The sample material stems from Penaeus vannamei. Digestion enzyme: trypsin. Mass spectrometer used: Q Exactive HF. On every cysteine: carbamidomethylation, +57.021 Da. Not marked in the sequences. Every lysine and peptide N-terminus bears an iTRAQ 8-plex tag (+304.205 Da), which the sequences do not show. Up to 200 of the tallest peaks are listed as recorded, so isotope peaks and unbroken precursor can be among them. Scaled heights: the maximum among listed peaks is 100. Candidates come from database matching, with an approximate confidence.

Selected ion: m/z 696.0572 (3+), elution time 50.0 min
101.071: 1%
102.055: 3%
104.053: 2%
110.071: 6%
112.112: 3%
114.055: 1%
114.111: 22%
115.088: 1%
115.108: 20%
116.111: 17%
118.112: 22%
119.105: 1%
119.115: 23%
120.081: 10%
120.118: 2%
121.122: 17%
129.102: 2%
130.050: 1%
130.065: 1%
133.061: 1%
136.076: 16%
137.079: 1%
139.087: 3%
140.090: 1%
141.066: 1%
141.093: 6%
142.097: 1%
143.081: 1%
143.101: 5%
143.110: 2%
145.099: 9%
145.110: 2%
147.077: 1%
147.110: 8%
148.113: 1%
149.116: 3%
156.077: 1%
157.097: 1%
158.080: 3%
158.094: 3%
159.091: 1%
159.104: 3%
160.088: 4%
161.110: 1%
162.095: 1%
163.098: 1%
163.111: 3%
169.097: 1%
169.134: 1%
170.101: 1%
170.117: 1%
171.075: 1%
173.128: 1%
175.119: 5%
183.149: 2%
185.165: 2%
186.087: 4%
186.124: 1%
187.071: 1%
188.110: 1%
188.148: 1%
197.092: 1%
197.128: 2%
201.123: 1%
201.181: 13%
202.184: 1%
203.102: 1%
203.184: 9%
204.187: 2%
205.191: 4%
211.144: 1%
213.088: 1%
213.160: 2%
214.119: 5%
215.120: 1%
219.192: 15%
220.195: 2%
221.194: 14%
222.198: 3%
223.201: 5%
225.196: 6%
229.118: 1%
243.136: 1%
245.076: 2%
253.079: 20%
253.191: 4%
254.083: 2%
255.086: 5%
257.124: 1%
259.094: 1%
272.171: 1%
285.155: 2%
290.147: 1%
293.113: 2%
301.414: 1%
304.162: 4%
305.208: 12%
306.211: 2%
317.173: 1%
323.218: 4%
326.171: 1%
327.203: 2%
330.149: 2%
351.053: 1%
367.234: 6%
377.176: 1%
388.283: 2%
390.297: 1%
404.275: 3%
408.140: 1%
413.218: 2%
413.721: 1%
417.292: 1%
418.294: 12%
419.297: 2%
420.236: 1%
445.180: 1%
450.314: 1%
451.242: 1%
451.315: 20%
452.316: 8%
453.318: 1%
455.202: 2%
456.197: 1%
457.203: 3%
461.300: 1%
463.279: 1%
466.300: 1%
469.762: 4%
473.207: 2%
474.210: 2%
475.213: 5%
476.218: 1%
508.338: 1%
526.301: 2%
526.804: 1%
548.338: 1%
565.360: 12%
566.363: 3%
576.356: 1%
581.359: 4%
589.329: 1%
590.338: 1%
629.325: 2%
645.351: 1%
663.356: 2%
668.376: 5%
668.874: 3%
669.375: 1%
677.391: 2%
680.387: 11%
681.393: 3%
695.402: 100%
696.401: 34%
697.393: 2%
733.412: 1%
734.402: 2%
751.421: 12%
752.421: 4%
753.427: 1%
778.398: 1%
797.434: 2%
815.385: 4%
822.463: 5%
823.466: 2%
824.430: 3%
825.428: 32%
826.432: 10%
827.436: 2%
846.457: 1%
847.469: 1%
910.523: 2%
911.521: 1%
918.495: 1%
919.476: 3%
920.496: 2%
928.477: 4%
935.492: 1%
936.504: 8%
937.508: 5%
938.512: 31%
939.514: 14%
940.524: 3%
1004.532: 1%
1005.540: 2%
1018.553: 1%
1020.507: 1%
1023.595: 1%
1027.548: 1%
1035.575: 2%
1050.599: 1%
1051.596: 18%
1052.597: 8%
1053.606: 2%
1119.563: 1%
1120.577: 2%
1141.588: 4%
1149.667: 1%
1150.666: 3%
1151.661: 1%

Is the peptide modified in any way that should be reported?
Nope.

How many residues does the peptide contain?
Its length is 13 residues.

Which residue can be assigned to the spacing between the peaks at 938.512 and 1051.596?
The residue matching the gap of 113.084 is leucine or isoleucine (L/I), residue mass 113.084.

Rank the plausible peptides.
* IYDEILVNAADNK | 99%

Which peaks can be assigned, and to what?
[(451.315, "y1"), (565.360, "y2"), (680.387, "y3"), (751.421, "y4"), (822.463, "y5"), (936.504, "y6"), (1035.575, "y7"), (418.294, "b1"), (581.359, "b2"), (825.428, "b4"), (938.512, "b5"), (1051.596, "b6"), (1150.666, "b7"), (548.338, "y2-NH3"), (663.356, "y3-NH3"), (733.412, "y4-H2O"), (734.402, "y4-NH3"), (918.495, "y6-H2O"), (919.476, "y6-NH3"), (1018.553, "y7-NH3"), (920.496, "b5-H2O"), (797.434, "a4"), (910.523, "a5"), (1023.595, "a6"), (257.124, "int. NAA"), (285.155, "int. VNA"), (327.203, "int. LVN"), (408.140, "int. YDE"), (102.055, "imm(E)"), (136.076, "imm(Y)"), (114.111, "reporter"), (115.108, "reporter"), (116.111, "reporter"), (118.112, "reporter"), (119.105, "reporter"), (119.115, "reporter"), (120.118, "reporter"), (121.122, "reporter"), (137.079, "imm(Y) 13C"), (419.297, "b1 13C"), (452.316, "y1 13C"), (453.318, "y1 13C2"), (566.363, "y2 13C"), (681.393, "y3 13C"), (752.421, "y4 13C"), (753.427, "y4 13C2"), (823.466, "y5 13C"), (826.432, "b4 13C"), (827.436, "b4 13C2"), (911.521, "a5 13C"), (937.508, "y6 13C"), (939.514, "b5 13C"), (940.524, "b5 13C2"), (1052.597, "b6 13C"), (1053.606, "b6 13C2"), (1151.661, "b7 13C")]

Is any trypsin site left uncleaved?
Count: 0.

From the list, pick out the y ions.
y1, y2, y3, y4, y5, y6 and y7.